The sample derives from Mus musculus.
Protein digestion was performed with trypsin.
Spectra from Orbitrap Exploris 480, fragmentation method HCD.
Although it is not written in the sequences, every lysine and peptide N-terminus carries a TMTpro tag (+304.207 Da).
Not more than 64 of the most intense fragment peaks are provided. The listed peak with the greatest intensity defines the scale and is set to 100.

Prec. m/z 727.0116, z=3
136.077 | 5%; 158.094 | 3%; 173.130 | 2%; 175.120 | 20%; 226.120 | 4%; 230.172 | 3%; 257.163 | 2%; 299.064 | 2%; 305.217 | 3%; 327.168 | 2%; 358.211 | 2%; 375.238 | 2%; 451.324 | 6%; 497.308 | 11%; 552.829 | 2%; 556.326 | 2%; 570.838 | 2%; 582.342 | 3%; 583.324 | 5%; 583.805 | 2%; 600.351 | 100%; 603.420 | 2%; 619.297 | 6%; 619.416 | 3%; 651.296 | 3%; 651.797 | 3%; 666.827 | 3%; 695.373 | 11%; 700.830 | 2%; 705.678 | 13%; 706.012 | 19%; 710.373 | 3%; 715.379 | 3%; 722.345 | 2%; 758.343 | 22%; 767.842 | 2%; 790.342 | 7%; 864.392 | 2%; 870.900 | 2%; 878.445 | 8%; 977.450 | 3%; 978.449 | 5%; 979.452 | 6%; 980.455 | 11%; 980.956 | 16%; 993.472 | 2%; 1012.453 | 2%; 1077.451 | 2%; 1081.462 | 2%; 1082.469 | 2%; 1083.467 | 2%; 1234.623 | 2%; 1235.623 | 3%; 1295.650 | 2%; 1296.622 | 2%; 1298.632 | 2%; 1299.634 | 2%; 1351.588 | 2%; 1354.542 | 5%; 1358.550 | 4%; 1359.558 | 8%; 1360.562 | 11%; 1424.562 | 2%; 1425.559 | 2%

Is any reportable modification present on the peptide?
Yes. To report: oxidation on M1.

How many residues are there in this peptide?
15 residues in total.

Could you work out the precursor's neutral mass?
2178.013 Da, the result of (m/z minus 1.00728) times 3.

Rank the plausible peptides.
M[+15.9949]YGRDNEDYDPQTVR
How sure: 99%

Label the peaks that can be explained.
{"imm. Y": 136.077, "y(1)-NH3": 158.094, "y(1)": 175.120, "int. PQ": 226.120, "y(2)-NH3": 257.163, "whole tag": 305.217, "int. PQT": 327.168, "y(3)-NH3": 358.211, "y(3)": 375.238, "y(5)-H2O": 582.342, "y(5)-NH3": 583.324, "y(5)": 600.351, "b(8)²⁺": 651.296, "b(8)²⁺ M+1": 651.797, "p-CH4SO³⁺": 705.678, "p-CH4SO³⁺ M+1": 706.012, "y(6)": 715.379, "b(10)²⁺": 790.342, "y(14)²⁺": 864.392, "y(7)": 878.445, "y(8)": 993.472, "y(11)": 1351.588}